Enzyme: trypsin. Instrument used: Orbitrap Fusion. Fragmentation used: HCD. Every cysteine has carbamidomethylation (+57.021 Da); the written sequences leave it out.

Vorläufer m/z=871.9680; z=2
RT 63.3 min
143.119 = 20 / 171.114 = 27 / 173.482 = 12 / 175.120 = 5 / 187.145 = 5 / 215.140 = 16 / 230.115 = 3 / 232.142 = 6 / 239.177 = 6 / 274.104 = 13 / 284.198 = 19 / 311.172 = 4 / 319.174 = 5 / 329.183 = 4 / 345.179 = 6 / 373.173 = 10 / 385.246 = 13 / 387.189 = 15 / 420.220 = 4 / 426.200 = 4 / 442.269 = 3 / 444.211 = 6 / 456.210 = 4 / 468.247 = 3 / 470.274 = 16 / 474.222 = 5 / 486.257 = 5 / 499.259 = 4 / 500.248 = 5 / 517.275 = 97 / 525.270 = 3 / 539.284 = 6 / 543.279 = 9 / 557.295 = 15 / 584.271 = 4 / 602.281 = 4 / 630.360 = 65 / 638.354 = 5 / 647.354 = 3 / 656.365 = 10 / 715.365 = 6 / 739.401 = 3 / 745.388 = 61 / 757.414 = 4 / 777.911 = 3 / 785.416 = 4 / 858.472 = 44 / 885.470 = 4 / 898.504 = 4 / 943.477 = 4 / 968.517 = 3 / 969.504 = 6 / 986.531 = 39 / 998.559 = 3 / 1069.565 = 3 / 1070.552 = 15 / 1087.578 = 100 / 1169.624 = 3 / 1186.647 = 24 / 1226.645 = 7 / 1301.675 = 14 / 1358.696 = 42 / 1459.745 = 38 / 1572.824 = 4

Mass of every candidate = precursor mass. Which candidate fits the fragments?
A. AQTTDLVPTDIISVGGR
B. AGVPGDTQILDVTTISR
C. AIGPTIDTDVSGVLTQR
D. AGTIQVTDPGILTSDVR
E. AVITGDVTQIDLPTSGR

E. Ion types: b and y; matched: 2 for A, 1 for B, 3 for C, 3 for D and 24 for E.

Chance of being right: 99%
Fragment assignments:
143.119	a2
171.114	b2
175.120	y1
187.145	internal IT-CO
215.140	internal IT
230.115	internal TQ
232.142	y2
274.104	internal TGD
284.198	b3
311.172	internal VTQ-H2O
319.174	y3
329.183	internal VTQ
373.173	internal TGDV
385.246	b4
387.189	internal ITGD
420.220	y4
442.269	b5
444.211	internal DVTQ
500.248	y5-NH3
517.275	y5
539.284	b6-H2O
557.295	b6
630.360	y6
638.354	b7-H2O
656.365	b7
739.401	b8-H2O
745.388	y7
757.414	b8
777.911	y15-H2O 2+
858.472	y8
885.470	b9
968.517	y9-H2O
969.504	y9-NH3
986.531	y9
998.559	b10
1069.565	y10-H2O
1070.552	y10-NH3
1087.578	y10
1169.624	y11-NH3
1186.647	y11
1301.675	y12
1358.696	y13
1459.745	y14
1572.824	y15